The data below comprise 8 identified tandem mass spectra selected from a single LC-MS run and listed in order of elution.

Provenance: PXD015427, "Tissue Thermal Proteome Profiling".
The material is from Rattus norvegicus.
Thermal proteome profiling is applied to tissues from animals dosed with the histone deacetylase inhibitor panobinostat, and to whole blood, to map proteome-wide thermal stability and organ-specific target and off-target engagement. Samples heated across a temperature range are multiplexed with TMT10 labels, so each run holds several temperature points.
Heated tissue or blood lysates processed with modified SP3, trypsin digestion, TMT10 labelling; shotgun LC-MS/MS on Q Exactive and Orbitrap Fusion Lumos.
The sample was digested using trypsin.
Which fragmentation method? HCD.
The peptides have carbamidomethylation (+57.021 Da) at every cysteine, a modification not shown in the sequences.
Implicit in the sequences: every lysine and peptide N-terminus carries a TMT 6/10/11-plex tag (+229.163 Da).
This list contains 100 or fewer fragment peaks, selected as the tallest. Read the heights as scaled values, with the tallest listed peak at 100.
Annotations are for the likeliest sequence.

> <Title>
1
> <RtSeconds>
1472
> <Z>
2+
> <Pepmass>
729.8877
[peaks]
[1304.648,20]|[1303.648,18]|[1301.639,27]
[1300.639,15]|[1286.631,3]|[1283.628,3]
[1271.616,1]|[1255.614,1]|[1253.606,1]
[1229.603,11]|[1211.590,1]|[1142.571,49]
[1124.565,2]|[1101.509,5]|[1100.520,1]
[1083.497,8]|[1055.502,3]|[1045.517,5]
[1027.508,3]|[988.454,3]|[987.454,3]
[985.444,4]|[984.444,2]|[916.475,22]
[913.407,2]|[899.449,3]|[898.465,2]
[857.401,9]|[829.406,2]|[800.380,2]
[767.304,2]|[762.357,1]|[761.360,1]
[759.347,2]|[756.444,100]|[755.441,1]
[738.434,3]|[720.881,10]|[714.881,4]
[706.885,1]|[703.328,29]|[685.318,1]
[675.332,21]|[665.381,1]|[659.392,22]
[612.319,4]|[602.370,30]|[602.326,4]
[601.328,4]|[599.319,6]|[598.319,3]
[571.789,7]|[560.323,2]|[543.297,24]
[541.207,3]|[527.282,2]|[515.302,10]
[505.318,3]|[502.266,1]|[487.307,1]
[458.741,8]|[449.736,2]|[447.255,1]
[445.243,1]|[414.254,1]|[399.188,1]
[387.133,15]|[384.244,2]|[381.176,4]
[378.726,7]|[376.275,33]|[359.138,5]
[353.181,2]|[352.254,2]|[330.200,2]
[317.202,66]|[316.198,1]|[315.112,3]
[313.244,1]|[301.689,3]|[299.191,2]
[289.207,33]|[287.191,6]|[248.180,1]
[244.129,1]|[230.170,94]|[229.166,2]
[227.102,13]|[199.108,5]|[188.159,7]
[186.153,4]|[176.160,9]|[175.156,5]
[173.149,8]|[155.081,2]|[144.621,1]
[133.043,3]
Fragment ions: 133.04 = imm C(cam); 155.08 = internal-PG; 199.11 = internal-PE-CO; 227.10 = internal-PE; 230.17 = cleaved tag; 289.21 = a1; 315.11 = internal-CPG; 317.20 = b1; 330.20 = y4²⁺; 376.28 = y1; 378.73 = y5²⁺; 381.18 = internal-PGPE; 387.13 = internal-PEC; 414.25 = b2; 449.74 = y6-H2O²⁺; 458.74 = y6²⁺; 487.31 = y2-H2O; 505.32 = y2; 515.30 = a3; 541.21 = internal-PECPG; 543.30 = b3; 571.79 = y8²⁺; 602.37 = y3; 659.39 = y4; 675.33 = a4; 685.32 = b4-H2O; 703.33 = b4; 720.88 = p-H2O²⁺; 738.43 = y5-H2O; 756.44 = y5; 800.38 = b5; 829.41 = a6; 857.40 = b6; 898.47 = y6-H2O; 899.45 = y6-NH3; 916.48 = y6; 1027.51 = y7-H2O; 1045.52 = y7; 1055.50 = a8; 1083.50 = b8; 1124.57 = y8-H2O; 1142.57 = y8
Proposed peptide: SPECPGPEK
Posterior probability: 0.99
Species: Rattus norvegicus

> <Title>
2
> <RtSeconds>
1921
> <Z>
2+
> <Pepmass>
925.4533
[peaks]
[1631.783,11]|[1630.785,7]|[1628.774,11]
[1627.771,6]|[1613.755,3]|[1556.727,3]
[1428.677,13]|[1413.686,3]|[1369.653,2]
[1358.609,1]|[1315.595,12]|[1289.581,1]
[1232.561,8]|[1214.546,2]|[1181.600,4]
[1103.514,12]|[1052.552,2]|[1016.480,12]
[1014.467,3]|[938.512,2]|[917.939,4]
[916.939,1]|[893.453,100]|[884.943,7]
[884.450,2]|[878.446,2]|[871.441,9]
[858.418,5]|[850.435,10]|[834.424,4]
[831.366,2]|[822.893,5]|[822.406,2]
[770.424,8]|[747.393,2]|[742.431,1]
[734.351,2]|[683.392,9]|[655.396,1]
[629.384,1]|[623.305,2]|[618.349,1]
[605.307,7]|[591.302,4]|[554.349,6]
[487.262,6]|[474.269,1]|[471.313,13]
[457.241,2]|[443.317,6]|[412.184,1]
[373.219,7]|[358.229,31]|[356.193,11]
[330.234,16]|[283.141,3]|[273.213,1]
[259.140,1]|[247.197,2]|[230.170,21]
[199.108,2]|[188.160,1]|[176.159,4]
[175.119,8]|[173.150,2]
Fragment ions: 175.12 = y1; 230.17 = cleaved tag; 259.14 = y2-NH3; 283.14 = internal-PAN; 330.23 = a1; 356.19 = y3-NH3; 358.23 = b1; 373.22 = y3; 412.18 = internal-PANE; 443.32 = a2; 457.24 = y4-NH3; 471.31 = b2; 474.27 = y4; 554.35 = b3-CH4SO; 605.31 = y5; 618.35 = b3; 683.39 = b4-CH4SO; 734.35 = y6; 747.39 = b4; 770.42 = b5-CH4SO; 831.37 = y7-NH3; 834.42 = b5; 893.45 = p-CH4SO²⁺; 916.94 = p-NH3²⁺; 938.51 = b7-CH4SO; 1016.48 = y9; 1052.55 = b8-CH4SO; 1103.51 = y10; 1181.60 = b9-CH4SO; 1214.55 = y11-H2O; 1232.56 = y11; 1315.60 = y12-CH4SO; 1413.69 = b11-CH4SO; 1428.68 = y13-CH4SO; 1556.73 = b12-H2O
Proposed peptide: QLM[Oxidation]ESPANEMTPTR
Posterior probability: 0.99
Species: Rattus norvegicus

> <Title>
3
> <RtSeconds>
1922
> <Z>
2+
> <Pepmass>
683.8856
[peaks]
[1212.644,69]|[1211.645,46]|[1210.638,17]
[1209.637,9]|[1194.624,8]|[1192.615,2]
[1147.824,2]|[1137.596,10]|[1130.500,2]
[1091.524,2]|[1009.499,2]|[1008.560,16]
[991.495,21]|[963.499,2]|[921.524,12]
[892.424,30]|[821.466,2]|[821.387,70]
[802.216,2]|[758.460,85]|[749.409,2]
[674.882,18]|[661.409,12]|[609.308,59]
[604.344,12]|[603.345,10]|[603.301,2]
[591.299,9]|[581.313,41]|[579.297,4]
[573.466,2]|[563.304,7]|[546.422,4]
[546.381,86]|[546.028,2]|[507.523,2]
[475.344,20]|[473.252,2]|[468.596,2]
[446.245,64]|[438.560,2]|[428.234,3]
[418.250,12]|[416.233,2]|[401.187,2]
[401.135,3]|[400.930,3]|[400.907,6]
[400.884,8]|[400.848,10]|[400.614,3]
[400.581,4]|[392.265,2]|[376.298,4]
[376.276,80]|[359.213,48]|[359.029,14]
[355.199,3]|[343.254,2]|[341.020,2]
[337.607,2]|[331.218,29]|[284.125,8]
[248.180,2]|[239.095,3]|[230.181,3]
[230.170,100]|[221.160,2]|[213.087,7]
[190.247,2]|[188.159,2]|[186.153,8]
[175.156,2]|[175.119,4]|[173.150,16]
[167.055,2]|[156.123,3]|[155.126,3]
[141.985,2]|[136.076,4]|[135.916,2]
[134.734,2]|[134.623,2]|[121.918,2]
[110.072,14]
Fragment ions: 136.08 = imm Y; 213.09 = internal-PD; 230.17 = cleaved tag; 284.13 = internal-PDA; 331.22 = a1; 359.21 = b1; 376.28 = y1; 418.25 = a2; 428.23 = b2-H2O; 446.25 = b2; 475.34 = y2; 546.38 = y3; 581.31 = a3; 591.30 = b3-H2O; 609.31 = b3; 661.41 = y4; 674.88 = p-H2O²⁺; 758.46 = y5; 821.39 = b5; 892.42 = b6; 921.52 = y6; 963.50 = a7; 991.50 = b7; 1008.56 = y7
Proposed peptide: ESYPDAVK
Posterior probability: 0.99
Species: Rattus norvegicus

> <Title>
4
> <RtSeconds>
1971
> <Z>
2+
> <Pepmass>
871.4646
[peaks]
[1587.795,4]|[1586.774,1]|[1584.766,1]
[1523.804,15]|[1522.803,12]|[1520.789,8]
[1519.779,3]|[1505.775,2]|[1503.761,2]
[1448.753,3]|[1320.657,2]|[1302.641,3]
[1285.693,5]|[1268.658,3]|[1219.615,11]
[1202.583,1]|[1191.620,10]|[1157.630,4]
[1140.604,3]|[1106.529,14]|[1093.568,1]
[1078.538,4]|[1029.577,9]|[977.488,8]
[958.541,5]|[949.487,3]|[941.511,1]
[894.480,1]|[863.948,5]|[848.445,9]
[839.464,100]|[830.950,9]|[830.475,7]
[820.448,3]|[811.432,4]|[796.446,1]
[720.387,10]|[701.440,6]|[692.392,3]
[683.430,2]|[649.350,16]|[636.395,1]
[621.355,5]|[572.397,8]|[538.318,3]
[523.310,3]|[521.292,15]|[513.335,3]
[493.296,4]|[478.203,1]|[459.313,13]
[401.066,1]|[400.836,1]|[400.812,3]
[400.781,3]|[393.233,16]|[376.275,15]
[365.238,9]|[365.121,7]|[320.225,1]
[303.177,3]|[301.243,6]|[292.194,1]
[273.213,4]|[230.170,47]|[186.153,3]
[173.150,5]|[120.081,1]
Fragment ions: 230.17 = cleaved tag; 365.24 = a1; 376.28 = y1; 393.23 = b1; 459.31 = y2-CH4SO; 493.30 = a2; 521.29 = b2; 523.31 = y2; 572.40 = y3-CH4SO; 621.36 = a3; 636.40 = y3; 649.35 = b3; 692.39 = a4; 701.44 = y4-CH4SO; 720.39 = b4; 820.45 = a5; 830.48 = y5-CH4SO; 839.46 = p-CH4SO²⁺; 848.45 = b5; 894.48 = y5; 949.49 = a6; 958.54 = y6-CH4SO; 977.49 = b6; 1029.58 = y7-CH4SO; 1078.54 = a7; 1093.57 = y7; 1106.53 = b7; 1157.63 = y8-CH4SO; 1191.62 = a8; 1202.58 = b8-NH3; 1219.62 = b8; 1285.69 = y9-CH4SO
Proposed peptide: YQQAQEEIM[Oxidation]K
Posterior probability: 0.99
Species: Rattus norvegicus

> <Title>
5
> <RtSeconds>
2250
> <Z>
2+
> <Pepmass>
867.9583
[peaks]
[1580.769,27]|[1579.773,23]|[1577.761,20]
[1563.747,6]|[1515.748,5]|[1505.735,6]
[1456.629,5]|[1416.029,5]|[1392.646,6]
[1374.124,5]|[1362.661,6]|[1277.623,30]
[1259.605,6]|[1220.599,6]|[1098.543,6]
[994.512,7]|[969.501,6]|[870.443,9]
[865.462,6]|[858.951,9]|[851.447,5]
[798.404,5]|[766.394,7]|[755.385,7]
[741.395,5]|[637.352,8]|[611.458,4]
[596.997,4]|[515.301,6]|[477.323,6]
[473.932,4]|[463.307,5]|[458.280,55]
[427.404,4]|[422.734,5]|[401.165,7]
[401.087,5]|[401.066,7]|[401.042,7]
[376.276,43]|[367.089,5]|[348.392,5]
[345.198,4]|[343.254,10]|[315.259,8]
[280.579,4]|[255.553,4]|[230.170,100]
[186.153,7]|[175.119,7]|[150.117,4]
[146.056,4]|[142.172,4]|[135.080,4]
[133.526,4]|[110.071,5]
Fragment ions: 230.17 = cleaved tag; 315.26 = a1; 343.25 = b1; 376.28 = y1; 458.28 = b2; 477.32 = y2; 515.30 = b3; 637.35 = y3; 741.40 = b5; 766.39 = y4; 858.95 = p-H2O²⁺; 865.46 = y5; 870.44 = b6; 969.50 = b7; 994.51 = y6; 1098.54 = b8; 1220.60 = y8; 1259.61 = y9-H2O; 1277.62 = y9; 1392.65 = y10
Proposed peptide: LDGPEEVECTK
Posterior probability: 0.90
Species: Rattus norvegicus

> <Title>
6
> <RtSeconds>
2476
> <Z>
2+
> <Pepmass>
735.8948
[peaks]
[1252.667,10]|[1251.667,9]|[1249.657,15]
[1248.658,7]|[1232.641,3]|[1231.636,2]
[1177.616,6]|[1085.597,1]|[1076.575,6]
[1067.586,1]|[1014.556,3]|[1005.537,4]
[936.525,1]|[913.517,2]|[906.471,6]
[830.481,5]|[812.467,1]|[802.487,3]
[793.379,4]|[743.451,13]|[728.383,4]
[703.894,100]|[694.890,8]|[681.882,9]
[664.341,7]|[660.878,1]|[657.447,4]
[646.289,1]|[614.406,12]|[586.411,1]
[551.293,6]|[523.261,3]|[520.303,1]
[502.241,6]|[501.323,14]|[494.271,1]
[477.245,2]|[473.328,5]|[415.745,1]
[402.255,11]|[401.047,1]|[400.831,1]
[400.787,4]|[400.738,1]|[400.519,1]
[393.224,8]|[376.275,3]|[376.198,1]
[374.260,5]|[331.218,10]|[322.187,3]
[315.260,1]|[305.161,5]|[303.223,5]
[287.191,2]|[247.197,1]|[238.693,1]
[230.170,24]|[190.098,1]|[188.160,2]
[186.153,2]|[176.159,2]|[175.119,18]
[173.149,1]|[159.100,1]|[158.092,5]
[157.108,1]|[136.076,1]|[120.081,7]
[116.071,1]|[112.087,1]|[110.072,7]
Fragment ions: 112.09 = imm R-NH3; 120.08 = imm F; 157.11 = y1-H2O; 158.09 = y1-NH3; 175.12 = y1; 230.17 = cleaved tag; 303.22 = a1; 305.16 = y2-NH3; 322.19 = y2; 331.22 = b1; 374.26 = a2; 376.20 = y3-NH3; 393.22 = y3; 402.26 = b2; 473.33 = a3; 477.25 = y4-NH3; 494.27 = y4; 501.32 = b3; 586.41 = a4; 614.41 = b4; 664.34 = y6-CH4SO; 703.89 = p-CH4SO²⁺; 743.45 = b5; 793.38 = y7-CH4SO; 802.49 = a6; 812.47 = b6-H2O; 830.48 = b6; 906.47 = y8-CH4SO; 913.52 = b7-CH4SO; 1005.54 = y9-CH4SO; 1076.58 = y10-CH4SO; 1085.60 = b9-CH4SO
Proposed peptide: TAVLESM[Oxidation]TAFR
Posterior probability: 0.99
Species: Rattus norvegicus

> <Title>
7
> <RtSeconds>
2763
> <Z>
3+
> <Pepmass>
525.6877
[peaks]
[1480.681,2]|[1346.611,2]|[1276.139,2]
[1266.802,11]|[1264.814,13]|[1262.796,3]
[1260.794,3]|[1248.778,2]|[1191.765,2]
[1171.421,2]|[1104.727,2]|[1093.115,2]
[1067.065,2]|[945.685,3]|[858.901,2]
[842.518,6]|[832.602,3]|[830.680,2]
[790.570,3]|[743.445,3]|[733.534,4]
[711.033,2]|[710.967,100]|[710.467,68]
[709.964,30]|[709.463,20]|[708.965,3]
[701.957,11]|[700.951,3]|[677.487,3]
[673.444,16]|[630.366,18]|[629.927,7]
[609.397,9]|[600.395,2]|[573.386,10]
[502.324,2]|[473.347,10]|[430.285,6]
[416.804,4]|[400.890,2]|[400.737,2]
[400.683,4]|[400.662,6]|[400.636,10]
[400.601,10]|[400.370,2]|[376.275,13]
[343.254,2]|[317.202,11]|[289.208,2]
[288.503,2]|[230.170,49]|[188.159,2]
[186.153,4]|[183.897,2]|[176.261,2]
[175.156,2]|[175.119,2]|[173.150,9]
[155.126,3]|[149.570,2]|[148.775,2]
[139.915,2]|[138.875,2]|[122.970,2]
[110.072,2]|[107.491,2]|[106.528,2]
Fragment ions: 230.17 = cleaved tag; 289.21 = a1; 317.20 = b1; 376.28 = y1; 416.80 = y3²⁺; 430.29 = b2; 473.35 = y4²⁺; 573.39 = y6²⁺; 600.40 = b7²⁺; 629.93 = y7²⁺; 630.37 = b4; 733.53 = y2; 743.45 = b5; 832.60 = y3; 842.52 = b6; 945.69 = y4
Proposed peptide: SLAEIVKK
Posterior probability: 0.99

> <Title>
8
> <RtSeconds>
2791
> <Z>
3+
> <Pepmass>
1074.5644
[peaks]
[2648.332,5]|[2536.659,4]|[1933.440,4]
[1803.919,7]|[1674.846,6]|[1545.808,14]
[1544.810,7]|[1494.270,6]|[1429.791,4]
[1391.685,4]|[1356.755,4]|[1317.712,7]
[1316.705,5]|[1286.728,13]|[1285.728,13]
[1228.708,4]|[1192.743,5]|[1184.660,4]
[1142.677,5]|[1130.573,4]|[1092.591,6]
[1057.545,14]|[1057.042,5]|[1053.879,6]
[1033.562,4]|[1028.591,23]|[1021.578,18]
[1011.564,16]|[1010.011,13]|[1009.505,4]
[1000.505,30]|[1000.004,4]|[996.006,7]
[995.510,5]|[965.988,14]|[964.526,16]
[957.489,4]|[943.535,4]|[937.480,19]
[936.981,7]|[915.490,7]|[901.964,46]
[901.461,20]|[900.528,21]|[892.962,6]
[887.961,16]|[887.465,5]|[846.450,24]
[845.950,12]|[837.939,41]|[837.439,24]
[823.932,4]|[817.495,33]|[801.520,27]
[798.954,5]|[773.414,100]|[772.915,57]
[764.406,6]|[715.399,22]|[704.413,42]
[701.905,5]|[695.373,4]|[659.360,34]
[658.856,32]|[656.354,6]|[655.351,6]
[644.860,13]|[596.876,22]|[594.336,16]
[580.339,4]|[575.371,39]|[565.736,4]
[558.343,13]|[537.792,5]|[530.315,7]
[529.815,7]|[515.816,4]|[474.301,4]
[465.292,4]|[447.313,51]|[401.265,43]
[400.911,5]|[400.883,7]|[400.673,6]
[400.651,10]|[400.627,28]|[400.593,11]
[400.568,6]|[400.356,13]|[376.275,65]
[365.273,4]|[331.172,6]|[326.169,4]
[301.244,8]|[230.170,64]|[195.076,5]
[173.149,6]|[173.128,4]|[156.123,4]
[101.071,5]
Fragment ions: 101.07 = imm Q; 230.17 = cleaved tag; 301.24 = a1; 376.28 = y1; 401.27 = b3²⁺; 447.31 = y2; 465.29 = b4²⁺; 529.82 = b5²⁺; 530.32 = b5²⁺ 13C; 537.79 = y7-H2O²⁺; 558.34 = y3-NH3; 575.37 = y3; 594.34 = b6²⁺; 658.86 = b7²⁺; 659.36 = b7²⁺ 13C; 704.41 = y4; 715.40 = b8²⁺; 764.41 = b9-NH3²⁺; 772.92 = b9²⁺; 773.41 = b9²⁺ 13C; 801.52 = b3; 817.50 = y5; 837.44 = b10²⁺; 837.94 = b10²⁺ 13C; 900.53 = y6-CH4SO; 901.46 = b11²⁺; 936.98 = b12²⁺; 964.53 = y6; 1000.00 = b14-H2O²⁺; 1000.51 = b14-NH3²⁺; 1009.51 = y16-NH3²⁺; 1028.59 = y7-CH4SO; 1057.04 = b15-NH3²⁺; 1092.59 = y7; 1228.71 = y9-CH4SO; 1285.73 = y10-CH4SO; 1286.73 = y10-CH4SO 13C; 1316.71 = b7; 1317.71 = b7 13C; 1429.79 = b8; 1544.81 = b9
Proposed peptide: VKDQEEELDEQAGSIQM[Oxidation]LEQAK
Posterior probability: 0.99
Species: Rattus norvegicus